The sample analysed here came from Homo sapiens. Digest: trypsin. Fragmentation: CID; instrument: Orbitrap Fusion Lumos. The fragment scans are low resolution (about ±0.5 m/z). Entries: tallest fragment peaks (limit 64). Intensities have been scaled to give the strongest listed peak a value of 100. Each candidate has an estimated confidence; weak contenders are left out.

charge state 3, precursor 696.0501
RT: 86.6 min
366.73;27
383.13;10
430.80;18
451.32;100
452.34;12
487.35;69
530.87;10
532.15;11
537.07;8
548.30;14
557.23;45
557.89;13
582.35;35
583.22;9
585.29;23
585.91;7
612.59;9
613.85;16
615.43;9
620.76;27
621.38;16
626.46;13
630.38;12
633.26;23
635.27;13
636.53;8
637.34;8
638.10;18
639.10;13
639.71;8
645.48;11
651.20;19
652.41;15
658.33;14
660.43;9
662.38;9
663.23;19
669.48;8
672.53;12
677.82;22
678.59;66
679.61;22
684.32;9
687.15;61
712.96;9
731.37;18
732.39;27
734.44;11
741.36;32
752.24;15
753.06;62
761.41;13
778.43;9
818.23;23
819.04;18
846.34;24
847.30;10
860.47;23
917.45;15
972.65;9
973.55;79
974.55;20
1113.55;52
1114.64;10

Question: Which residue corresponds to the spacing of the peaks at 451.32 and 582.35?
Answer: Gap of 131.03 observed, consistent with residue mass 131.04 for methionine (M).

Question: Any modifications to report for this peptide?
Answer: Yes. Modification entry: a TMTpro tag on the N-terminus, methylthio (MMTS) blocking on C11 and a TMTpro tag on K13.

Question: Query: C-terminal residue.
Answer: Lysine (K)

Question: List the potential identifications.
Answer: (tmtpro)-SQLVQLPVADC(mmts)MK(tmtpro)
ID confidence: 99%

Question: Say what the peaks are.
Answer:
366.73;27 ?
383.13;10 ?
430.80;18 ?
451.32;100 y1
452.34;12 y1 iso1
487.35;69 b6^2
530.87;10 ?
532.15;11 ?
537.07;8 ?
548.30;14 ?
557.23;45 y7^2
557.89;13 ?
582.35;35 y2
583.22;9 y2 iso1
585.29;23 b8^2
585.91;7 ?
612.59;9 ?
613.85;16 y8^2
615.43;9 ?
620.76;27 b9^2
621.38;16 ?
626.46;13 ?
630.38;12 ?
633.26;23 b3
635.27;13 ?
636.53;8 ?
637.34;8 ?
638.10;18 ?
639.10;13 ?
639.71;8 ?
645.48;11 ?
651.20;19 ?
652.41;15 ?
658.33;14 ?
660.43;9 ?
662.38;9 ?
663.23;19 ?
669.48;8 ?
672.53;12 ?
677.82;22 y9^2
678.59;66 b10^2
679.61;22 ?
684.32;9 ?
687.15;61 ?
712.96;9 ?
731.37;18 y3
732.39;27 b4
734.44;11 ?
741.36;32 ?
752.24;15 ?
753.06;62 b11^2
761.41;13 ?
778.43;9 ?
818.23;23 ?
819.04;18 ?
846.34;24 y4
847.30;10 y4 iso1
860.47;23 b5
917.45;15 y5
972.65;9 ?
973.55;79 b6
974.55;20 b6 iso1
1113.55;52 y7
1114.64;10 y7 iso1